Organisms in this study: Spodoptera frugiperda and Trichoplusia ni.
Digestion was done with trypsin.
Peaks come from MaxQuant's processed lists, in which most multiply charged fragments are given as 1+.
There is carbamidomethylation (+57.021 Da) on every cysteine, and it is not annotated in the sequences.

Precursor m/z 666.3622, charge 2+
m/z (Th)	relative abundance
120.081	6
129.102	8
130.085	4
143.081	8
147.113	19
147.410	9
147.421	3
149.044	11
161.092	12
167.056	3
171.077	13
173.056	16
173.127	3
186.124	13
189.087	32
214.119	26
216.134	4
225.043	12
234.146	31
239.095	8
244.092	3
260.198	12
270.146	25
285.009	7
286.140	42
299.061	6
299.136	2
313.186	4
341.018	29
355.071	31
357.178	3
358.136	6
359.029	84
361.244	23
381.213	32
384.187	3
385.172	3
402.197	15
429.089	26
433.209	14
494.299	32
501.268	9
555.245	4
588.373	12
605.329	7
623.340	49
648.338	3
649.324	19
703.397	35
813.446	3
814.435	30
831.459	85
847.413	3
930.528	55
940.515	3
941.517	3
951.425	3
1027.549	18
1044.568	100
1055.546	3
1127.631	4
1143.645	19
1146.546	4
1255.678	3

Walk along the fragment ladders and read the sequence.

Precursor at m/z 666.3622 and 2+, hence neutral mass 1330.710 Da.

y ions: C-terminus first, starting mass water plus a proton (19.018):
y1 147.113: +128.095 = K
y2 260.198: +113.085 = L/I
y3 361.244: +101.046 = T
y5 588.373: +227.129 = perhaps A + R, or L/I + N, or Q + V (order unknown)
y6 703.397: +115.024 = D
y7 831.459: +128.062 = Q
y8 930.528: +99.069 = V
y9 1044.568: +114.040 = N
y10 1143.645: +99.077 = V
End of the y ladder to MH+: 188.07 = perhaps G + M, or S + T (order unknown)

Starting from a proton (1.007), the b series reads from the N-terminus:
b2 189.087: +188.080 = perhaps G + M, or S + T (order unknown)
b4 402.197: +213.110 = perhaps G + R, or N + V (order unknown)
b5 501.268: +99.071 = V

What the steps support is [188.080]VNVQD[227.129]TLK; they leave the rest open. Each L may be isoleucine.

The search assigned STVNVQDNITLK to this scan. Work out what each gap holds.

188.080: ST, 188.080 by calculation
227.129: NI, 227.127 by calculation
The peptide's calculated mass is 1330.709 Da.

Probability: 0.99
Fragment matches: y1 147.113, y2 260.198, y3 361.244, y5 588.373, y6 703.397, y7 831.459, y8 930.528, y9 1044.568, y10 1143.645, b2 189.087, b4 402.197, b5 501.268, y1-18 129.102, y1-17 130.085, y7-18 813.446, y7-17 814.435, y9-17 1027.549, b2-18 171.077, b3-18 270.146, b4-18 384.187, b4-17 385.172, a2 161.092, int. VN-28 186.124, int. VN 214.119, int. QD 244.092, int. VNV 313.186, int. QDN 358.136